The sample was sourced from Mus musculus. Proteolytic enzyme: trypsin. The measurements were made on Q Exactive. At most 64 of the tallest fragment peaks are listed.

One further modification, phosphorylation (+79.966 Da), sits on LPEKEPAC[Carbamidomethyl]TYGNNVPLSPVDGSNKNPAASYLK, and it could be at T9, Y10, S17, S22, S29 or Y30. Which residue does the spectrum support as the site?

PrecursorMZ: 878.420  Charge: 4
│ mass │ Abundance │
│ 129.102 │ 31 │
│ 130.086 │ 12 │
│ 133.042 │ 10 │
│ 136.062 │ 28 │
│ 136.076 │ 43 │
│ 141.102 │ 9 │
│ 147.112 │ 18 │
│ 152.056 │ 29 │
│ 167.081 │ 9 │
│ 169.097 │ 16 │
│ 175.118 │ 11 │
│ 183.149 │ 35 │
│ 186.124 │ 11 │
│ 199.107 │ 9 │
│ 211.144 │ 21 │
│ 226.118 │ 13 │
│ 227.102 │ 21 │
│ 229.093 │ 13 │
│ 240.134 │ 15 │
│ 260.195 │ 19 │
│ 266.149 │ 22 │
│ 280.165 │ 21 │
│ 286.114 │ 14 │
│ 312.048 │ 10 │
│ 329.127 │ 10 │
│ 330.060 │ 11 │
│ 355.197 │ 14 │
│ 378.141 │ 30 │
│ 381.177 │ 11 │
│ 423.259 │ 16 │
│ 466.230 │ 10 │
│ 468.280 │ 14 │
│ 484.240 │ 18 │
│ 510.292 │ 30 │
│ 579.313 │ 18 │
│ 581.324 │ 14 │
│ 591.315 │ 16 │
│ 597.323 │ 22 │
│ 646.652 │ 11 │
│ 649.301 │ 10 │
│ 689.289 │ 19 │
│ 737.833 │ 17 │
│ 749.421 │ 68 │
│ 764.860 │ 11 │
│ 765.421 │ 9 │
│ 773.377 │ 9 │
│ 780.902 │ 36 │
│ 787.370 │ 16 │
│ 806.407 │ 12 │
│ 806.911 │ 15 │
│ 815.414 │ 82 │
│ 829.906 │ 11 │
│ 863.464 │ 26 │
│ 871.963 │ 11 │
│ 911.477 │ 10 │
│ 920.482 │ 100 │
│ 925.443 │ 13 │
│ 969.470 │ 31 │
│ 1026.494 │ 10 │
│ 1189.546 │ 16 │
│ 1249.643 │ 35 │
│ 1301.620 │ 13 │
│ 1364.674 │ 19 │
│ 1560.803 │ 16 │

The modification sits at S17, so the peptide is LPEKEPAC[Carbamidomethyl]TYGNNVPLS[Phospho]PVDGSNKNPAASYLK. Localization to S17 is in line with y15++ at 780.902, y12 at 1249.643 and y13 at 1364.674; localization to S22 is not. S17, not Y10, is consistent with b13++ at 737.833, y18++ at 969.470 and b10 at 1189.546. The ion evidence from b13++ at 737.833, y18++ at 969.470 and b10 at 1189.546 matches a modified S17 and not a modification on T9.

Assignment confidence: 0.99
Peak identities: 129.102 -> y1-H2O; 130.086 -> y1-NH3; 133.042 -> Imm-C(cam); 136.076 -> Imm-Y; 141.102 -> PA-CO internal; 147.112 -> y1; 169.097 -> PA internal; 183.149 -> a2; 199.107 -> PE-CO internal; 211.144 -> b2; 227.102 -> PE internal; 229.093 -> NN internal; 240.134 -> PAA internal; 260.195 -> y2; 286.114 -> GNN internal; 329.127 -> PAC[Carbamidomethyl] internal; 355.197 -> PEK internal; 378.141 -> PLS[Phospho] internal; 423.259 -> y3; 468.280 -> b4; 484.240 -> PEKE internal; 510.292 -> y4; 579.313 -> b5-H2O; 581.324 -> y5; 597.323 -> b5; 646.652 -> y18+++; 689.289 -> PLS[Phospho]PVD internal; 737.833 -> b13++; 749.421 -> y7; 765.421 -> b7; 780.902 -> y15++; 787.370 -> b14++; 815.414 -> y16-H3PO4++; 863.464 -> y8; 871.963 -> y17-H3PO4++; 920.482 -> y18-H3PO4++; 925.443 -> b8; 969.470 -> y18++; 1026.494 -> b9; 1189.546 -> b10; 1249.643 -> y12; 1364.674 -> y13; 1560.803 -> y15